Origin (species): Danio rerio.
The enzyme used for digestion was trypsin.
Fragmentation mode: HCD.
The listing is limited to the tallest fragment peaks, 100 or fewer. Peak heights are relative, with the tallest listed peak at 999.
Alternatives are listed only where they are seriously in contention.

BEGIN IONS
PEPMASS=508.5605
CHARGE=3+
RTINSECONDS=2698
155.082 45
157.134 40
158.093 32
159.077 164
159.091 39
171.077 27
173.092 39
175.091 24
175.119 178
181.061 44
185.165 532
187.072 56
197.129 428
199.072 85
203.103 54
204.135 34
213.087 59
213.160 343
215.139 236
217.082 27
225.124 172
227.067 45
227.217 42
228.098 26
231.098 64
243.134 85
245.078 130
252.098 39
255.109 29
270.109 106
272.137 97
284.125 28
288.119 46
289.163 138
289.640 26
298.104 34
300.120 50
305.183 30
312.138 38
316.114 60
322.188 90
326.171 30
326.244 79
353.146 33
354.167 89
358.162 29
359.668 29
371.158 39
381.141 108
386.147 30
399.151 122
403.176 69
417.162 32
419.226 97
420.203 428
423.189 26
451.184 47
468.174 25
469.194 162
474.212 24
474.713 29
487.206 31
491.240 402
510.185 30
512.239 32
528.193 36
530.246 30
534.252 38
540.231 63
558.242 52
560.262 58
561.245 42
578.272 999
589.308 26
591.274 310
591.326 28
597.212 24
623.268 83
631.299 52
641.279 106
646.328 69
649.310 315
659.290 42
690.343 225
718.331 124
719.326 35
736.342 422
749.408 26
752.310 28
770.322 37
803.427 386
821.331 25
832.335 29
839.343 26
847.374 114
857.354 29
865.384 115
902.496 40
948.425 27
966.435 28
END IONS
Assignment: ELEDATESASAMNR [99%]
Modified residues: none
Molecular formula: C59H98N18O27S
Monoisotopic mass: 1522.6570 Da
Precursor mass error: +1.8 ppm
Explained intensity: 60%
Species: Danio rerio
Neutral mass: 1522.660 Da
Order not shown by the fragments: E1-L2, E3-D4
What each peak is:
- 578.272: y(5)
- 420.203: y(3)
- 736.342: y(7)
- 491.240: y(4)
- 649.310: y(6)
- 215.139: a(2)
- 175.119: y(1)
- 225.124: b(2)-H2O
- 159.077: SA internal
- 469.194: b(4)-H2O
- 289.163: y(2)
- 245.078: ED internal
- 718.331: y(7)-H2O
- 865.384: y(8)
- 847.374: y(8)-H2O
- 641.279: y(12) 2+
- 270.109: DAT-H2O internal
- 272.137: y(2)-NH3
- 354.167: b(3)-H2O
- 243.134: b(2)
- 199.072: ES-H2O internal
- 403.176: y(3)-NH3
- 231.098: TE internal
- 540.231: b(5)-H2O
- 316.114: EDA internal
- 213.087: TE-H2O internal
- 560.262: y(5)-H2O
- 187.072: DA internal
- 203.103: TE-CO internal
- 558.242: b(5)
- 631.299: y(6)-H2O
- 288.119: DAT internal
- 227.067: ED-H2O internal
- 155.082: AT-H2O internal
- 561.245: y(5)-NH3
- 659.290: b(6)
- 173.092: AT internal
- 770.322: b(7)-H2O
- 298.104: EDA-H2O internal
- 158.093: y(1)-NH3
- 417.162: EDAT internal
- 487.206: b(4)
- 530.246: a(5)
- 474.713: y(9)-H2O 2+
- 857.354: b(8)-H2O
- 359.668: y(7)-H2O 2+
- 358.162: LED internal
- 966.435: y(9)
- 948.425: y(9)-H2O
- 217.082: ES internal
- 289.640: y(5) 2+
- 474.212: y(4)-NH3